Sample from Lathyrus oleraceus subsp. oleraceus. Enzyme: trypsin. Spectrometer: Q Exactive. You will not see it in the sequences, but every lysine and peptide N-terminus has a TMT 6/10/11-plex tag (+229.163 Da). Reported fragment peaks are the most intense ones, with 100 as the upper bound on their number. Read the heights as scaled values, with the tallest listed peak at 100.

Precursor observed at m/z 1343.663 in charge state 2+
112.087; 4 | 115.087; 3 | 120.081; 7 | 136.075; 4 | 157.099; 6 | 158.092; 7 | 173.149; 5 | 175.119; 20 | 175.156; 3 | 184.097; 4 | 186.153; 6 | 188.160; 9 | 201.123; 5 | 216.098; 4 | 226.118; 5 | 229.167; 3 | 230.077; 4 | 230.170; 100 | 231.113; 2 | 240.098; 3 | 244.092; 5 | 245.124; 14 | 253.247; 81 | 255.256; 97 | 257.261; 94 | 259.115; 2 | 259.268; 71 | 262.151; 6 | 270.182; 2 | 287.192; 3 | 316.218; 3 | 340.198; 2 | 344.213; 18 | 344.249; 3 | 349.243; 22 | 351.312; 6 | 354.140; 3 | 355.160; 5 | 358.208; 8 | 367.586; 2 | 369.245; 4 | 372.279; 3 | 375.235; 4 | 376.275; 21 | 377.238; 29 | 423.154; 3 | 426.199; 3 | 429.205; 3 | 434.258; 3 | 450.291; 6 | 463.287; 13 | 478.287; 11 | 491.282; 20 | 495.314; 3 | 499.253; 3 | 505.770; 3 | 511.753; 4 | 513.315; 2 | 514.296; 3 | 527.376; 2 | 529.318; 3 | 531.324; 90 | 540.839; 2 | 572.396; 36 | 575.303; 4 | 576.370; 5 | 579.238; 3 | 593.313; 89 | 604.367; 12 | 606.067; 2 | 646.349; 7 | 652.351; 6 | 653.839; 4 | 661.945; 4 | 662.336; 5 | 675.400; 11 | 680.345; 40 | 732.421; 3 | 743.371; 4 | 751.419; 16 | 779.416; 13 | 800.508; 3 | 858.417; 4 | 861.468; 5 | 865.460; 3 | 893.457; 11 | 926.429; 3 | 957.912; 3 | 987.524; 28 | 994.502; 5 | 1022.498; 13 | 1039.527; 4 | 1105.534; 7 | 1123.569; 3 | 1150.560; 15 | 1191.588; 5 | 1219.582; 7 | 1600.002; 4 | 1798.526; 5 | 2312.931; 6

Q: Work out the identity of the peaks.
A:
175.119  y1 +R
262.151  y2 +S
375.235  y3 +L
531.324  y5 +GV
646.349  y6 +D
987.524  y9 +LNN
377.238  b1 +F
478.287  b2 +T
593.313  b3 +D
680.345  b4 +S
779.416  b5 +V
893.457  b6 +N
1022.498  b7 +E
1150.560  b8 +Q
158.092  y1-NH3
245.124  y2-NH3
358.208  y3-NH3
513.315  y5-H2O
514.296  y5-NH3
743.371  y7-NH3
575.303  b3-H2O
662.336  b4-H2O
349.243  a1
450.291  a2
652.351  a4
751.419  a5
865.460  a6
994.502  a7
270.182  int GVL
112.087  imm R-NH3
120.081  imm F
230.170  whole tag

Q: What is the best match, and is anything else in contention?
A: FTDSVNEQFSSLDLNNDGVLSR
Estimated confidence: almost certain, 99%

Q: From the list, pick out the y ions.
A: y1, y2, y3, y5, y6 and y9.

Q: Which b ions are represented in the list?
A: b1, b2, b3, b4, b5, b6, b7 and b8.